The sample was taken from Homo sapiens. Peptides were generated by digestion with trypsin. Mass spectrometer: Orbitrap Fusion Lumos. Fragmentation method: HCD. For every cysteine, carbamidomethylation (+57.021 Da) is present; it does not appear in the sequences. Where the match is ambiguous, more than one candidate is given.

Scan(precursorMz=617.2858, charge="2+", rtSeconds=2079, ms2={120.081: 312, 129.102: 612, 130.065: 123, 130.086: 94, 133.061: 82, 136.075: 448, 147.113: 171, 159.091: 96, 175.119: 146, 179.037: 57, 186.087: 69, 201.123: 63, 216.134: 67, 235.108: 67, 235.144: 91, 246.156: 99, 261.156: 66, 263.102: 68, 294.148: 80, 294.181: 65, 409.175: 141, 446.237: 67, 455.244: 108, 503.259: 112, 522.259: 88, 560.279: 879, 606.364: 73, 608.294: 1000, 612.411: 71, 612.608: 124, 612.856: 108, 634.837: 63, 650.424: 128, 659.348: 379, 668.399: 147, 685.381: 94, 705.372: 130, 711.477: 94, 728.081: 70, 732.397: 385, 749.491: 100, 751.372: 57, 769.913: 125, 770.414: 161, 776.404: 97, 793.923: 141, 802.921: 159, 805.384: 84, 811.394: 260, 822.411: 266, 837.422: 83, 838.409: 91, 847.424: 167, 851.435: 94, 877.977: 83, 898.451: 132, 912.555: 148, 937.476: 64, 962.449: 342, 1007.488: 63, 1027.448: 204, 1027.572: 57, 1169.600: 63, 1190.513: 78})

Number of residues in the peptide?
11 amino acid residues.

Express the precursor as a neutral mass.
Computed: 1232.557 Da. Method: (m/z − 1.00728) × 2.

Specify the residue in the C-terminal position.
Lysine [K].

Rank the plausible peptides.
#1 GDVDDPLLDM[+15.9949]K 99%

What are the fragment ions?
129.10 is y1-H2O, 732.40 is y6, 962.45 is y8, 147.11 is y1, 847.42 is y7, 668.40 is y6-CH4SO, 409.18 is y3, 898.45 is y8-CH4SO, 130.09 is y1-NH3, 522.26 is y4, 294.15 is y2

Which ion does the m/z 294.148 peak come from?
m/z: 294.148 | Ion: y2 | Description: the last 2 residues (MK), charge 1+

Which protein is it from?
KAT8 regulatory NSL complex subunit 3 (KANSL3, Q9P2N6), residues 387 to 397.

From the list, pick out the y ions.
y1, y2, y3, y4, y6, y7 and y8.

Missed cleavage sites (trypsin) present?
Zero.